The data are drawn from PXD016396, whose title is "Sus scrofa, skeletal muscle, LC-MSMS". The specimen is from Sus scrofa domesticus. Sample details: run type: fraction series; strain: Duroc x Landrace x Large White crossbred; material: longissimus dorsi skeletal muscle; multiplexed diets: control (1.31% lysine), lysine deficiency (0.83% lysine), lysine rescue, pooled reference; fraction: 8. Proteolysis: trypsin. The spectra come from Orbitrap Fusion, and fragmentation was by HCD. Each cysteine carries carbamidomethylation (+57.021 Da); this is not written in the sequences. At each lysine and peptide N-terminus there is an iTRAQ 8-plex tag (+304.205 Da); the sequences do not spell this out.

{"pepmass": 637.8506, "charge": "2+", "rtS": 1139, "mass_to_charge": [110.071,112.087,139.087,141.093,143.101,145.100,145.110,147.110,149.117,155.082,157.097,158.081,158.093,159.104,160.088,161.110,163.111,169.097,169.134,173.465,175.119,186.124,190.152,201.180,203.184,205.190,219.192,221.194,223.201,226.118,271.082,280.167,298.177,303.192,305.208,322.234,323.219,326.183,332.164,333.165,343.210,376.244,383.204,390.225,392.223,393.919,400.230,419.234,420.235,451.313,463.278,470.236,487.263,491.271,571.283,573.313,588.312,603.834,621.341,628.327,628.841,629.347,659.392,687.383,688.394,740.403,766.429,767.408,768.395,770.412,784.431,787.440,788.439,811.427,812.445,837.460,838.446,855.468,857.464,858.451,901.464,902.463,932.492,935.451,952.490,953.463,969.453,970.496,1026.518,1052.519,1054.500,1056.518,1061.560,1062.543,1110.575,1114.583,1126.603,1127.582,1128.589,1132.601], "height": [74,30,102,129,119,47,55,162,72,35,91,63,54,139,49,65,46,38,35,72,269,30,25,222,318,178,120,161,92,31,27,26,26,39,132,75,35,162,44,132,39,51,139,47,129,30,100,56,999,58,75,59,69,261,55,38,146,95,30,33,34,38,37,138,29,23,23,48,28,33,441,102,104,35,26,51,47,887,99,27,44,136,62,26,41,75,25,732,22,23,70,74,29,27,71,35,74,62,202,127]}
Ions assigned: 112.087 Imm-R-NH3, 155.082 internal-GP, 158.093 y1-NH3, 169.097 internal-AP, 175.119 y1, 226.118 internal-GPA, 280.167 internal-PVT-H2O, 298.177 internal-PVT, 326.183 y3-NH3, 343.210 y3, 383.204 y4-NH3, 400.230 y4, 419.234 y9-H2O^2, 420.235 b1, 463.278 a2, 470.236 y5-NH3, 487.263 y5, 491.271 b2, 571.283 y6-NH3, 588.312 y6, 628.841 precursor-H2O^2, 629.347 precursor-NH3^2, 687.383 y7, 766.429 y8-H2O, 767.408 y8-NH3, 784.431 y8, 788.439 b5, 837.460 y9-H2O, 838.446 y9-NH3, 855.468 y9, 857.464 b6-H2O, 932.492 b7
ID: DAPVTSGPAR - 0.99
Modified residues: only the fixed ones
Calculated monoisotopic mass: 1273.6933 Da
Precursor mass error: -5.2 ppm
Stretches of unproven order: P8-A9